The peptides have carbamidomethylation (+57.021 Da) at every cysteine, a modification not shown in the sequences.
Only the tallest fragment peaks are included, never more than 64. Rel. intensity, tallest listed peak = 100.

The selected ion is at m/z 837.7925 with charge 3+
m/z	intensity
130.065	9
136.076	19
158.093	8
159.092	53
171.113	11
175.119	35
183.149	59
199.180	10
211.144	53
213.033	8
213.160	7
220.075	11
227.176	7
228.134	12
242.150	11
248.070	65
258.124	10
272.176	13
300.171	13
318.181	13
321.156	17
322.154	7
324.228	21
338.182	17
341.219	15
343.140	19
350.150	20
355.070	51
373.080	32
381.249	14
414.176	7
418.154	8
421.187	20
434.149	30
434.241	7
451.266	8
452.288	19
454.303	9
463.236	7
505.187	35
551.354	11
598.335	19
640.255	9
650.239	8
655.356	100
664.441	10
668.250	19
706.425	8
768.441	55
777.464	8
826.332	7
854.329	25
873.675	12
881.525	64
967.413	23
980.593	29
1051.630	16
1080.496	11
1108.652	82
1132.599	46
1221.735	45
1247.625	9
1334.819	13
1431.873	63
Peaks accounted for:
136.076: imm. Y
158.093: y1-NH3
159.092: imm. W
171.113: int(IG)
175.119: y1
183.149: int(LP-CO)
199.180: int(IL-CO)
211.144: int(LP)
213.160: int(VL)
220.075: a2
227.176: int(IL)
228.134: int(GAV)
242.150: int(IGA)
248.070: b2
258.124: int(WA)
272.176: int(WI-CO)
300.171: int(WI)
318.181: int(LGF)
321.156: y2-NH3
322.154: int(YW-CO)
324.228: int(ILP)
338.182: y2
341.219: int(IGAV)
350.150: int(YW)
381.249: int(PIIG)
418.154: int(CWA)
421.187: int(WAY)
434.149: b3
434.241: y3-NH3
451.266: y3
452.288: int(PIIGA)
463.236: int(YWI)
505.187: b4
551.354: int(PIIGAV)
598.335: y4
640.255: a5
650.239: b5-H2O
655.356: y5
668.250: b5
768.441: y6
826.332: a6
854.329: b6
881.525: y7
967.413: b7
980.593: y8
1051.630: y9
1080.496: b8
1108.652: y10
1221.735: y11
1334.819: y12
1431.873: y13
Potential peptides:
1. SCWAYWILPIIGAVLLGFLYR | 0.99
PTMs: only the fixed ones; Chemical formula: C125H183N27O26S; Mass error: +0.3 ppm; Bonds covered: 19 of 20; Source protein: Cytochrome b5 type B (CYB5B, O43169); Residues whose order the peaks leave open: S1-C2

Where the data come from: The sample was sourced from Homo sapiens. Protease for the digest: trypsin. The fragments were produced by HCD.